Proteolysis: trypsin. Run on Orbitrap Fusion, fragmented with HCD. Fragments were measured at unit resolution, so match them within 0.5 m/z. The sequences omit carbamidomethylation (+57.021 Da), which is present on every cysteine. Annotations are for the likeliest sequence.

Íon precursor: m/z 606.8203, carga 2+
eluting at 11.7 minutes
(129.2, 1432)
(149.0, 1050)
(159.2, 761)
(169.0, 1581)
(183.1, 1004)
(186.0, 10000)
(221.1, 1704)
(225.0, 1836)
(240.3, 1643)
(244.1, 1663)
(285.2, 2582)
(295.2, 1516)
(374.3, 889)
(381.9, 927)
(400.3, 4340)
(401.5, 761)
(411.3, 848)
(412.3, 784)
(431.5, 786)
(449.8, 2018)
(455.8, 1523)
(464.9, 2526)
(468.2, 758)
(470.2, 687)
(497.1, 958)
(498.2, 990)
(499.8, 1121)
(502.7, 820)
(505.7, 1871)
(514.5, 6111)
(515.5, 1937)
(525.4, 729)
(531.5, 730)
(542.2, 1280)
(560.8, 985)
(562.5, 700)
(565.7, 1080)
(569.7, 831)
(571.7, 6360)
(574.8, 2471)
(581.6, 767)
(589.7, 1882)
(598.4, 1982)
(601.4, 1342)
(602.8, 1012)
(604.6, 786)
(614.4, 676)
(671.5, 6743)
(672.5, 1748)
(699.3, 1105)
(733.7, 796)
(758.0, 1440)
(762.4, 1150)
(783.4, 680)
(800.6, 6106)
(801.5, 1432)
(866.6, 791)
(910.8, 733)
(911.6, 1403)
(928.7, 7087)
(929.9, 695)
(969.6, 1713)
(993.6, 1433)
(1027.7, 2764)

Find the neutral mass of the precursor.
M = (m/z − 1.00728) × 2 = 1211.626 Da.

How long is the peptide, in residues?
It contains 11 residues.

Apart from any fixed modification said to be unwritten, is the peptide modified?
No modification to report.

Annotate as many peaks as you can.
244.1 = y2; 400.3 = y3; 614.4 = y5; 671.5 = y6; 800.6 = y7; 928.7 = y8; 464.9 = y8++; 1027.7 = y9; 514.5 = y9++; 186.0 = b2; 285.2 = b3; 542.2 = b5; 969.6 = b9; 129.2 = y1-H2O; 783.4 = y7-NH3; 911.6 = y8-NH3; 525.4 = b5-NH3; 581.6 = b6-H2O; 401.5 = y3 iso1; 672.5 = y6 iso1; 801.5 = y7 iso1; 929.9 = y8 iso1

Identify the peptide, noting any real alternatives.
- GQVQEGVDRPK (secure, 99%)

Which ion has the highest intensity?
The peak at m/z 186.0 belongs to b2, i.e. the first 2 residues (GQ), charge 1+.

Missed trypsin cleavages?
No.

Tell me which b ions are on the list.
b2, b3, b5 and b9.